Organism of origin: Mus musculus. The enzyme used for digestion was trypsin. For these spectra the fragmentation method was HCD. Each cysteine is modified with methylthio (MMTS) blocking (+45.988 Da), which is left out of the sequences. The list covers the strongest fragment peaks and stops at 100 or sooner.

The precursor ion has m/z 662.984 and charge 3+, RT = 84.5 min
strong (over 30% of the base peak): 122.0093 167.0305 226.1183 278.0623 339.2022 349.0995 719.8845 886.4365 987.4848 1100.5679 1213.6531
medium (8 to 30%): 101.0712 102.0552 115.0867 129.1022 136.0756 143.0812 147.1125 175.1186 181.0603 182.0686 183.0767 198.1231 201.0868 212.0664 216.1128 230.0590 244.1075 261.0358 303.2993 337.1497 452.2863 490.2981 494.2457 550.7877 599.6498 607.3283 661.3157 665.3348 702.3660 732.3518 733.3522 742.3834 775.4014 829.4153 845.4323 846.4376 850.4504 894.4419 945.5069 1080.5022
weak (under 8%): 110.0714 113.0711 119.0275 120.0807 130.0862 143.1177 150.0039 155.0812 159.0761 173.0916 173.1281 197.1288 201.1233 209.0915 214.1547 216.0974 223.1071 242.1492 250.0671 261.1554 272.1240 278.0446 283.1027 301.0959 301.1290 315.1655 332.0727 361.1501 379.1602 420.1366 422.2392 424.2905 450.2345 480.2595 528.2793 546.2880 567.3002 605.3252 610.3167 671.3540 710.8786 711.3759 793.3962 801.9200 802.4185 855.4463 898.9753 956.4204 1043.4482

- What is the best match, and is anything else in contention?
  CQAAEPQIITGSHDTTIR [secure, 99%]

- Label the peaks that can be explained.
  m/z 175.1186: y1
m/z 490.2981: y4
m/z 605.3252: y5
m/z 742.3834: y6
m/z 829.4153: y7
m/z 886.4365: y8
m/z 987.4848: y9
m/z 494.2457: y9(2+)
m/z 1100.5679: y10
m/z 550.7877: y10(2+)
m/z 1213.6531: y11
m/z 607.3283: y11(2+)
m/z 671.3540: y12(2+)
m/z 719.8845: y13(2+)
m/z 855.4463: y16(2+)
m/z 278.0623: b2
m/z 349.0995: b3
m/z 420.1366: b4
m/z 710.8786: y13-H2O(2+)
m/z 711.3759: y13-NH3(2+)
m/z 775.4014: y14-H2O(2+)
m/z 846.4376: y16-H2O(2+)
m/z 261.0358: b2-NH3
m/z 332.0727: b3-NH3
m/z 122.0093: a1
m/z 250.0671: a2
m/z 115.0867: internal AA-CO
m/z 143.0812: internal AA
m/z 159.0761: internal TG
m/z 173.0916: internal AE-CO
m/z 183.0767: internal AE-H2O
m/z 198.1231: internal PQ-CO
m/z 201.0868: internal AE
m/z 214.1547: internal QI-CO
m/z 226.1183: internal PQ
m/z 242.1492: internal QI
m/z 272.1240: internal AAE
m/z 339.2022: internal PQI
m/z 452.2863: internal PQII
m/z 101.0712: imm(Q)
m/z 102.0552: imm(E)
m/z 110.0714: imm(H)